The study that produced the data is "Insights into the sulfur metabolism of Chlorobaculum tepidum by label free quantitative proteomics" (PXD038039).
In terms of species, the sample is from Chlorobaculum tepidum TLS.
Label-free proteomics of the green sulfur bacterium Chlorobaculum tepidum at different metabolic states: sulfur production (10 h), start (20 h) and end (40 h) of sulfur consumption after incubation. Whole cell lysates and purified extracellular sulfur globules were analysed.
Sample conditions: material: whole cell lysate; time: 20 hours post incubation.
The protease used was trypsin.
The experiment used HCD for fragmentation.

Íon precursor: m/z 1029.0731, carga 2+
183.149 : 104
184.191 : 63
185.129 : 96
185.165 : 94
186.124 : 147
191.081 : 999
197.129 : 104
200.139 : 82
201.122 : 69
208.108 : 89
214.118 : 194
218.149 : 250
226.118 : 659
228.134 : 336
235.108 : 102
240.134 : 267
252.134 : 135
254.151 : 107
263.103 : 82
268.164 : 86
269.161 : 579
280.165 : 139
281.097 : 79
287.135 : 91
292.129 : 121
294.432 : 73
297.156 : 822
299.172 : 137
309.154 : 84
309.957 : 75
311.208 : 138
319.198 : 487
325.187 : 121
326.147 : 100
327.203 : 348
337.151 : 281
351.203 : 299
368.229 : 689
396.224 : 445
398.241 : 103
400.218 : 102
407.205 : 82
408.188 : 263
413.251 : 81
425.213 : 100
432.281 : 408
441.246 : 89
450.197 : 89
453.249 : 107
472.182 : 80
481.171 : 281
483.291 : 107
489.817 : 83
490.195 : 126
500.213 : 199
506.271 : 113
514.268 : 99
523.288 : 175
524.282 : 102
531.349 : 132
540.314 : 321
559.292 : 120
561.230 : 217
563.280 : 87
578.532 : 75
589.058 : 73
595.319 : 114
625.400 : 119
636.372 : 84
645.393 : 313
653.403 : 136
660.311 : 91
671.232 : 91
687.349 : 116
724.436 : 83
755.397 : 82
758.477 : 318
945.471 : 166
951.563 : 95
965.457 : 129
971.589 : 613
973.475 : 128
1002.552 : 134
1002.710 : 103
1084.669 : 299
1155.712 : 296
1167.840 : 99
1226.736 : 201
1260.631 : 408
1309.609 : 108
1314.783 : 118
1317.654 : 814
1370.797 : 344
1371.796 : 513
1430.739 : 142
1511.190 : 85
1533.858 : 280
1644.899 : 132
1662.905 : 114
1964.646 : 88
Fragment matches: 218.149 -> y2 +AK, 319.198 -> y3 +T, 432.281 -> y4 +I, 531.349 -> y5 +V, 645.393 -> y6 +N, 758.477 -> y7 +I, 971.589 -> y10 +GGV, 1084.669 -> y11 +I, 1155.712 -> y12 +A, 1226.736 -> y13 +A, 1370.797 -> y15 +GS, 1533.858 -> y16 +Y, 226.118 -> b3 +GPA, 297.156 -> b4 +A, 396.224 -> b5 +V, 524.282 -> b6 +Q, 687.349 -> b7 +Y, 973.475 -> b11, 200.139 -> y2-H2O, 201.122 -> y2-NH3, 1644.899 -> y17-NH3, 208.108 -> b3-H2O, 506.271 -> b6-H2O, 269.161 -> a4, 368.229 -> a5, 214.118 -> int GGV, 228.134 -> int IGG, 240.134 -> int PAA, 287.135 -> int GSAA, 299.172 -> int AVQ, 327.203 -> int VIN, 1371.796 -> y15 isotope
Possible identities:
1) GPAAVQYGSAAIGGVINVITAK, 99%
Formula: C92H153N25O28; Monoisotopic mass: 2056.1317 Da; Precursor mass error: -0.0 ppm; Matched intensity: 49%; Backbone bonds with an ion: 15 of 21; Protein match: TonB-dependent receptor-related protein (CT0935, Q8KDV9); Observed mass: 2056.132 Da